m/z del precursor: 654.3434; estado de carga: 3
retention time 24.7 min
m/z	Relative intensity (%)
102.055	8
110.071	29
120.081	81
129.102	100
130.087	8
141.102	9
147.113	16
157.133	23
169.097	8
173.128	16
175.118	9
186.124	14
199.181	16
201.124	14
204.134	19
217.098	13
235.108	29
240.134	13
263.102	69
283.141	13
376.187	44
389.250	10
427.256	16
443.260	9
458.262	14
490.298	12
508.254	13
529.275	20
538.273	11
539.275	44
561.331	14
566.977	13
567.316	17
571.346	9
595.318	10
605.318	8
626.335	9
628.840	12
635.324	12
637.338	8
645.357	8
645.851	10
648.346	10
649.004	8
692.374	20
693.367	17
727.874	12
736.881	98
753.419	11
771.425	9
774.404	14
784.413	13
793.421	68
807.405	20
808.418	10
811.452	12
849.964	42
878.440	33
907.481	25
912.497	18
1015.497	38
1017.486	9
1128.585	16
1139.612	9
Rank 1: FDLLSEKIHADMATGKGK
Chance of being right: 0.99
Molecular formula: C86H141N23O27S; Calculated mass: 1960.0088 Da; Error: -0.2 ppm; Share of listed intensity explained: 73%; Species: Akkermansia muciniphila
Annotation: 147.113: y1+, 204.134: y2+, 389.250: y4+, 490.298: y5+, 561.331: y6+, 692.374: y7+, 807.405: y8+, 878.440: y9+, 1015.497: y10+, 508.254: y10++, 1128.585: y11+, 628.840: y12++, 693.367: y13++, 736.881: y14++, 793.421: y15++, 849.964: y16++, 566.977: y16+++, 907.481: y17++, 605.318: y17+++, 263.102: b2+, 376.187: b3+, 635.324: b11++, 129.102: y1-H2O+, 130.087: y1-NH3+, 186.124: y2-H2O+, 727.874: y14-H2O++, 784.413: y15-H2O++, 235.108: a2+, 648.346: prec-H2O+++, 173.128: int. LS-CO, 201.124: int. LS, 458.262: int. LSEK, 102.055: immonium E, 110.071: immonium H, 120.081: immonium F, 567.316: y16+++ isotope

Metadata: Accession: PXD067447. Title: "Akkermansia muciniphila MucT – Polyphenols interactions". Species sampled: Akkermansia muciniphila ATCC BAA-835. Sample details: strain: MucT (ATCC BAA-835); material: cells; medium: basal medium; treatment: vehicle control; time: 21 h. The digestion used trypsin. Mass spectrometer: Orbitrap Exploris 480. Fragmentation method: HCD.